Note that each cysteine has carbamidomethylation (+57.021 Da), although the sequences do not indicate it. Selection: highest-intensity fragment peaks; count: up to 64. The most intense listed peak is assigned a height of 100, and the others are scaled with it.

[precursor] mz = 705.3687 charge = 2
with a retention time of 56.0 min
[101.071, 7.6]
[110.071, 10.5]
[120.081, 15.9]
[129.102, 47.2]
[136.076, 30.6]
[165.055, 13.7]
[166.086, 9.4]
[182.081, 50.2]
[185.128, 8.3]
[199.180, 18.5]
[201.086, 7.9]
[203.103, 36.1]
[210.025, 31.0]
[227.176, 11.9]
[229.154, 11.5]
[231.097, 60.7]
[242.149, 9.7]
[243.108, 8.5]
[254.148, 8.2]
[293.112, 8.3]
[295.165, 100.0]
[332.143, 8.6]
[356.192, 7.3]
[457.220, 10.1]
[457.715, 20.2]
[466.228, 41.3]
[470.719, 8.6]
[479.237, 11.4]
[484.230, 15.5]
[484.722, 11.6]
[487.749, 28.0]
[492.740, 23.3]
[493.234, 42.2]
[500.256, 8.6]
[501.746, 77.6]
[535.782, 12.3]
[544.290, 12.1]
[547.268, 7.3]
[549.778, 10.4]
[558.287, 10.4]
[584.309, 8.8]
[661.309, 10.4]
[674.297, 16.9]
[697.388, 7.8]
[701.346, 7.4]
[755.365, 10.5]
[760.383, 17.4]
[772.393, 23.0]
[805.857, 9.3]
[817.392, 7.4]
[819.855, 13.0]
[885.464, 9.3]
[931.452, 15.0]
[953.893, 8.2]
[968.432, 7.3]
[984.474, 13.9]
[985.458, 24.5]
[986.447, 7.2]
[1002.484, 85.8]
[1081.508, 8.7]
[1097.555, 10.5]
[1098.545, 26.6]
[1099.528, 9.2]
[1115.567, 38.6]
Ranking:
* TETSKNVGNAILY (prob. 0.99)
Calculated mass: 1408.7198 Da | Backbone bonds with an ion: 9 of 12 | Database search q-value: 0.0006 | Species: Homo sapiens | Residues whose order the peaks leave open: T1-E2, S4-K5, G8-N9
Assigned peaks: 136.08: immonium Y | 182.08: y1 | 185.13: int. AI | 199.18: int. IL-CO | 203.10: a2 | 227.18: int. IL | 231.10: b2 | 243.11: int. GNA | 295.17: y2 | 332.14: b3 | 356.19: int. GNAI | 457.22: b9-H2O^2 | 457.72: b9-NH3^2 | 466.23: b9^2 | 492.74: b10-H2O^2 | 493.23: b10-NH3^2 | 501.75: b10^2 | 547.27: b5 | 549.78: b11-NH3^2 | 558.29: b11^2 | 661.31: b6 | 760.38: b7 | 931.45: b9 | 984.47: b10-H2O | 985.46: b10-NH3 | 1002.48: b10 | 1097.56: b11-H2O | 1098.55: b11-NH3 | 1115.57: b11

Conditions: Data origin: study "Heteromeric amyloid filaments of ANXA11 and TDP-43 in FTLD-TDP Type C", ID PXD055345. Organism(s): Homo sapiens. For digestion, chymotrypsin was used. The spectra come from Q Exactive Plus, and fragmentation was by HCD.